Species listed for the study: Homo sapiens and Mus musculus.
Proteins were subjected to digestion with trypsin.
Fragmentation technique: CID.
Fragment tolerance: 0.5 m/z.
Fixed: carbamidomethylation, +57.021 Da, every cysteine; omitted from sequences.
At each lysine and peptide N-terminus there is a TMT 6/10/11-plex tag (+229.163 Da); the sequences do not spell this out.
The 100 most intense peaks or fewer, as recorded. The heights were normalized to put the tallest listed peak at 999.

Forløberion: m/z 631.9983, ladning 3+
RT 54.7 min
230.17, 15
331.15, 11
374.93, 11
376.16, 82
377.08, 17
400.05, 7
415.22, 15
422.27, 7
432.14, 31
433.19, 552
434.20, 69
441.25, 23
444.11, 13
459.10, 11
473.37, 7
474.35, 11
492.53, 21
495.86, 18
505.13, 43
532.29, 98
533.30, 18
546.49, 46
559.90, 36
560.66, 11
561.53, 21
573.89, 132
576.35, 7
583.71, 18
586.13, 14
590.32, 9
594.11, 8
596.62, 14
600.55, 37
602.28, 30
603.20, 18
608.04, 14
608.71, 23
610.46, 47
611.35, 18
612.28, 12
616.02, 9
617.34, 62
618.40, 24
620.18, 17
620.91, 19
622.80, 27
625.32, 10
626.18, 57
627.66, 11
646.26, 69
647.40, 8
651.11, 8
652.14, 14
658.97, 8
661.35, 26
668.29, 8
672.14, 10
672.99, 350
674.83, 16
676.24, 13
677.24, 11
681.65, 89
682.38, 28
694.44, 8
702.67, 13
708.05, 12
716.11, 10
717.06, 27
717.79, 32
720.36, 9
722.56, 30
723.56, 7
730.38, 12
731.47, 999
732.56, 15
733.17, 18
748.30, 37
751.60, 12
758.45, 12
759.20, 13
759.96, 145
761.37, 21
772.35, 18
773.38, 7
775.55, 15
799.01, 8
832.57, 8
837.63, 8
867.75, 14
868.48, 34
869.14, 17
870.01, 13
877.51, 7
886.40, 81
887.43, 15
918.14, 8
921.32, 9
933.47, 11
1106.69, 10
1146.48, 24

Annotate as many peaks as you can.
376.16 (y1), 433.19 (y2), 532.29 (y3), 661.35 (y4), 748.30 (y5), 886.40 (b6), 1146.48 (b8), 573.89 (b8++), 681.65 (b10++), 731.47 (b11++), 759.96 (b12++), 672.99 (b10-H2O++), 377.08 (y1 13C), 434.20 (y2 13C), 533.30 (y3 13C), 887.43 (b6 13C)

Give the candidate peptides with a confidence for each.
GQMPENPYSEVGK - high, 99%

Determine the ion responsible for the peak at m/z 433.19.
The signal at m/z 433.19 is annotated y2: the last 2 residues (GK), charge 1+.

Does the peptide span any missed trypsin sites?
No, none.